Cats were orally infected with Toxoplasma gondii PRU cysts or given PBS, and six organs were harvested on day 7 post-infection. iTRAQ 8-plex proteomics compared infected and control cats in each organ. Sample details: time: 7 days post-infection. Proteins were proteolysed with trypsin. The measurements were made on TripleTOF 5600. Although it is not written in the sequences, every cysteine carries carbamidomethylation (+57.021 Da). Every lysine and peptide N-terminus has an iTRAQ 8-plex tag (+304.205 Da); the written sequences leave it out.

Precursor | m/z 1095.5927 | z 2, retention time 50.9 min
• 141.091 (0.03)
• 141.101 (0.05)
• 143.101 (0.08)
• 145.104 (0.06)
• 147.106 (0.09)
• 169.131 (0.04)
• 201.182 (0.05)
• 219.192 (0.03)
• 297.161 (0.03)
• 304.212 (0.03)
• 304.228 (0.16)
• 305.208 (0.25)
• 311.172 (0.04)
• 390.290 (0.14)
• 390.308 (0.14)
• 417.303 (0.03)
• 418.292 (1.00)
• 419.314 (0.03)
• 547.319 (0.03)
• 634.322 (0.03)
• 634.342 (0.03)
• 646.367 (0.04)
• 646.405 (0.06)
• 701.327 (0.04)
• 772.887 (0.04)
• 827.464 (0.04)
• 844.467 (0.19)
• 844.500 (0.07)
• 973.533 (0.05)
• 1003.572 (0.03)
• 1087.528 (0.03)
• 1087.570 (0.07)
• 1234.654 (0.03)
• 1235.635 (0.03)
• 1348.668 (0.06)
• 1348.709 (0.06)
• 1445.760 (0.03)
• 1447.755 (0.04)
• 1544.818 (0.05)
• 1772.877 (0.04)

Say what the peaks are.
PVN internal at 311.172 | a1 at 390.308 | b1 at 418.292 | y5 at 634.342 | b3 at 646.405 | PVNFNE internal at 701.327 | y13^2 at 772.887 | y7-NH3 at 827.464 | y7 at 844.467 | y8 at 973.533 | y9 at 1087.570 | y10 at 1234.654 | y11 at 1348.668 | y12 at 1447.755 | y13 at 1544.818 | y15 at 1772.877

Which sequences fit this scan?
#1 IPMPVNFNEPLSMLQR, 0.99

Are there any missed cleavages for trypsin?
The peptide contains none.

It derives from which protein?
Oxysterol-binding protein (OSBP2, A0ABI7ZU45), residues 548 to 563 (other genes whose proteins hold it: 1).

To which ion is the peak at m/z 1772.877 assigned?
For m/z 1772.877, the assignment is y15: the last 15 residues (PMPVNFNEPLSMLQR), charge 1+.